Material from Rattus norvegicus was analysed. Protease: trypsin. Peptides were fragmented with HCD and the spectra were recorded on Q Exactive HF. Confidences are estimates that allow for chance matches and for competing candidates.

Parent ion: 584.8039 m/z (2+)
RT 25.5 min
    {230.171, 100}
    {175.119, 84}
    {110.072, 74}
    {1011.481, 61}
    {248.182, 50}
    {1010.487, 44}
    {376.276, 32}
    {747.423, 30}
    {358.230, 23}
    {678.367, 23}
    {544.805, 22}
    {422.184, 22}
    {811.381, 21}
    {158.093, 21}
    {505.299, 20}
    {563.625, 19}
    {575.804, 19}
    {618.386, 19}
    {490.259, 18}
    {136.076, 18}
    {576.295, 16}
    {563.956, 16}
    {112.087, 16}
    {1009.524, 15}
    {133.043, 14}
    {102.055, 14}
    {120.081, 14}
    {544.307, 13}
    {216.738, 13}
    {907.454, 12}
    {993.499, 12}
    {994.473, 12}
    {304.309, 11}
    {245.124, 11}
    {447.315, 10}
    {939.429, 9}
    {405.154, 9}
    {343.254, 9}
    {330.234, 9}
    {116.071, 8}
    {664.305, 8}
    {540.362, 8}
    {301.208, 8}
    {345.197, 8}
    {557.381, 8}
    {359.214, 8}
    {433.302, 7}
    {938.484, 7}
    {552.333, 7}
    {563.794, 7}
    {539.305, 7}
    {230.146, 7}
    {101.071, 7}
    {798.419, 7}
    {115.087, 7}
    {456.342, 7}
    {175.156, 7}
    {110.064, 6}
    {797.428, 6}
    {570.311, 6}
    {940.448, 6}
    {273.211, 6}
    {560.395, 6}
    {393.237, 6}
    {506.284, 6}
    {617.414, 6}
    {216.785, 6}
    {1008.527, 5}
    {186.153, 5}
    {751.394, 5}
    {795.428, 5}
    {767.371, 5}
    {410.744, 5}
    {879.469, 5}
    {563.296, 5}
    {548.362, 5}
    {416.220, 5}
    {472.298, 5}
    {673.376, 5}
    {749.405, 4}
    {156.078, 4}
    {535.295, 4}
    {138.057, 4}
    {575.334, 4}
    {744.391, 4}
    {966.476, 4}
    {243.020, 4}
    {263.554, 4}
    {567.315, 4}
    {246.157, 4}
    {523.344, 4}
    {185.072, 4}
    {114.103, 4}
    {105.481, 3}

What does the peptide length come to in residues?
7 residues.

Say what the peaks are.
y1+ +R = 175.119; y3+ +C(cam)S = 422.184; y5+ +LE = 664.305; y6+ +F = 811.381; b1+ +(tmt)-Q = 358.230; b2+ +F = 505.299; b3+ +L = 618.386; b4+ +E = 747.423; b5+ +C(cam) = 907.454; b6+ +S = 994.473; y1-NH3+ = 158.093; y2-NH3+ = 245.124; y3-NH3+ = 405.154; a1+ = 330.234; prec-H2O++ = 575.804; prec-NH3++ = 576.295; imm Q = 101.071; imm E = 102.055; imm R-NH3 = 112.087; imm F = 120.081; imm C(cam) = 133.043; intact tag = 230.171

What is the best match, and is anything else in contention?
(tmt)-QFLEC(cam)SR (0.99)

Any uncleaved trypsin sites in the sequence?
No missed sites.